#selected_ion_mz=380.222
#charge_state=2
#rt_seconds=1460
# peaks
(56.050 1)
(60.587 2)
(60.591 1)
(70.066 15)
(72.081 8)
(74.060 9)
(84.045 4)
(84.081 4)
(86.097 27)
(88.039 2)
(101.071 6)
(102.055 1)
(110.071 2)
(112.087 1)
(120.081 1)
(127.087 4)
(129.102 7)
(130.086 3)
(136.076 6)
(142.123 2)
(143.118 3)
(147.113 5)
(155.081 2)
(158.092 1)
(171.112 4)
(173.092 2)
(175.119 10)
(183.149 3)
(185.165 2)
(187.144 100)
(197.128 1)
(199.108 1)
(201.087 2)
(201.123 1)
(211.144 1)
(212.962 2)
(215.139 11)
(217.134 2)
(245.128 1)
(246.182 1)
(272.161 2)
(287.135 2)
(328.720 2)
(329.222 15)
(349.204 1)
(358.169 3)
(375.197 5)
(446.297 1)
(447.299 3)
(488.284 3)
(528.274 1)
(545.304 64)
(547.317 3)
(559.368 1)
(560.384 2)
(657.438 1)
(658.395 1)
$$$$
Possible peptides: {"TIGLAER": 0.98}
PTMs: none; Molecular formula: C32H58N10O11; Share of listed intensity explained: 68%; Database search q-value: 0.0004; Order not shown by the fragments: T1-I2, A5-E6
Labelled peaks:
ion	m/z
y1+	175.119
y3+	375.197
y4+	488.284
y5+	545.304
b2+	215.139
b3+	272.161
y1-NH3+	158.092
y2-NH3+	287.135
y3-NH3+	358.169
y5-NH3+	528.274
b2-H2O+	197.128
a1+	74.060
a2+	187.144
int. IG-CO	143.118
int. IG	171.112
int. AE-CO	173.092
int. AE	201.087
Imm-E-H2O	84.045
Imm-L/I	86.097
Imm-E	102.055
Imm-R-NH3	112.087

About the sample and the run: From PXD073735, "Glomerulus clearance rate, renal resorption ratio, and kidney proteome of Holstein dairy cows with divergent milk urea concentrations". The biological source of the sample is Bos taurus. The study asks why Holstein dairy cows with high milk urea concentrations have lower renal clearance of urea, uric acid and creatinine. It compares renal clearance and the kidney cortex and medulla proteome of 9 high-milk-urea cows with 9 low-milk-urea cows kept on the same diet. The protein sample was treated with trypsin for digestion. Instrument | Q Exactive HF.